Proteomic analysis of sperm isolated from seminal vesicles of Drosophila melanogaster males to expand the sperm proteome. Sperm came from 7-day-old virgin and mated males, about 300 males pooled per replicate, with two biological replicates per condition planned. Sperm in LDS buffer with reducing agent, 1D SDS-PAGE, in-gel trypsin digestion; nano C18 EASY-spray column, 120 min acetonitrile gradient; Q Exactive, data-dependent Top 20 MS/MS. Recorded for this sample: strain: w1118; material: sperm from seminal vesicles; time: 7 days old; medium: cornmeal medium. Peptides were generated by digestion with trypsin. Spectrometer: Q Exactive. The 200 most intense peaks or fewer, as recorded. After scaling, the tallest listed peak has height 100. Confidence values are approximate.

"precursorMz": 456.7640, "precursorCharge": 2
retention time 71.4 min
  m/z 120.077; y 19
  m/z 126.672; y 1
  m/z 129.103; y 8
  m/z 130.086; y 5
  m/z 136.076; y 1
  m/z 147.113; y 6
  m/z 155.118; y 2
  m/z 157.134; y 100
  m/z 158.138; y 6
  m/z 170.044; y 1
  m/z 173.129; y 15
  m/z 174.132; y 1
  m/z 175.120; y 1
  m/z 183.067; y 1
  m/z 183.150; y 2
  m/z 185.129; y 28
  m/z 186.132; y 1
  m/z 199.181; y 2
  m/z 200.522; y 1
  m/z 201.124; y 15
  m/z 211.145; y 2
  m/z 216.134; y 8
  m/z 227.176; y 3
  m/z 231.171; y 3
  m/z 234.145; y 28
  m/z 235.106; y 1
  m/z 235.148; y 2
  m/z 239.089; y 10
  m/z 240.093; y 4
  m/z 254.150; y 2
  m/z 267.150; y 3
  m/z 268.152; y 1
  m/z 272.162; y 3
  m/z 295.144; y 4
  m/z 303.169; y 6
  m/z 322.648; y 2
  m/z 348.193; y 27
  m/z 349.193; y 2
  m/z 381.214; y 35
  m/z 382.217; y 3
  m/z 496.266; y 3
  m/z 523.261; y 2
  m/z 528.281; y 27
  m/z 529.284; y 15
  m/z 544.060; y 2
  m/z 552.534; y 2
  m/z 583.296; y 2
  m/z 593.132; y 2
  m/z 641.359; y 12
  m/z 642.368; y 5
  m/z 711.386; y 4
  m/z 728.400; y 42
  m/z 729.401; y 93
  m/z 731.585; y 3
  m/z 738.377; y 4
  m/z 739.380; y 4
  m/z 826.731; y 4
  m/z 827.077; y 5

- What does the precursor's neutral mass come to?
  911.513 Da, where the mass equals 2 times (m/z − 1.00728).

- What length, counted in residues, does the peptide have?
  Its length is 8 residues.

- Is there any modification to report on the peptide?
  No modification to report.

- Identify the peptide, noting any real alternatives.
  ALSLFFSK (firm, 99%)

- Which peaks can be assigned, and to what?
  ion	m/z
y1	147.113
y2	234.145
y3	381.214
y4	528.281
y6	728.400
b2	185.129
b3	272.162
y1-H2O	129.103
y1-NH3	130.086
y2-H2O	216.134
b3-H2O	254.150
a2	157.134
internal LS-CO	173.129
internal LS	201.124
internal FS	235.106
internal FF-CO	267.150
internal FF	295.144
internal SLF	348.193
a2 13C	158.138
internal LS-CO 13C	174.132
b2 13C	186.132
y2 13C	235.148
internal FF-CO 13C	268.152
internal SLF 13C	349.193
y3 13C	382.217
y4 13C	529.284